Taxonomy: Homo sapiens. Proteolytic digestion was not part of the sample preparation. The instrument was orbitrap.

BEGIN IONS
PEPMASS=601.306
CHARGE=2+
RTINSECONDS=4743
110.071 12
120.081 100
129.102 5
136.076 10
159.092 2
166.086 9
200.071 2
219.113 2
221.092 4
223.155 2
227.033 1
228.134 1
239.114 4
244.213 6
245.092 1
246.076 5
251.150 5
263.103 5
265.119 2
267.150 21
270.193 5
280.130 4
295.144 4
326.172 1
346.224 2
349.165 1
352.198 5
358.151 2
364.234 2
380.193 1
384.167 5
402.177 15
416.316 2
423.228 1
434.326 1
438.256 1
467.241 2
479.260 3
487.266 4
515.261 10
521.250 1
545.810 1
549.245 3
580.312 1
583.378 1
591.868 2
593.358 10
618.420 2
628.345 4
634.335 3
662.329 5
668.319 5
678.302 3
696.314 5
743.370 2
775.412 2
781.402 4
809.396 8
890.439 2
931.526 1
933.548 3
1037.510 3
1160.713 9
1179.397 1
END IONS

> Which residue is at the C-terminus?
Phenylalanine [F].

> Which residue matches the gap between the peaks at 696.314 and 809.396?
For a gap of 113.082, the match is leucine or isoleucine (L/I), with residue mass 113.084.

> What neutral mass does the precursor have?
Take the m/z, subtract 1.00728, multiply what remains by 2, and you get 1200.597 Da.

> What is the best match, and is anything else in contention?
FFYTHLINF (prob. 99%)

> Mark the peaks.
H immonium 110.071; F immonium 120.081; Y immonium 136.076; y1 166.086; internal-HL-CO 223.155; internal-IN 228.134; internal-TH 239.114; internal-HL 251.150; y2-NH3 263.103; internal-YT 265.119; a2 267.150; y2 280.130; b2 295.144; internal-THL 352.198; internal-HLI 364.234; internal-YTH-H2O 384.167; internal-YTH 402.177; internal-YTHL 515.261; internal-FYTH 549.245; a5 668.319; b5-H2O 678.302; b5 696.314; a6 781.402; b6 809.396; y7-NH3 890.439; y8-NH3 1037.510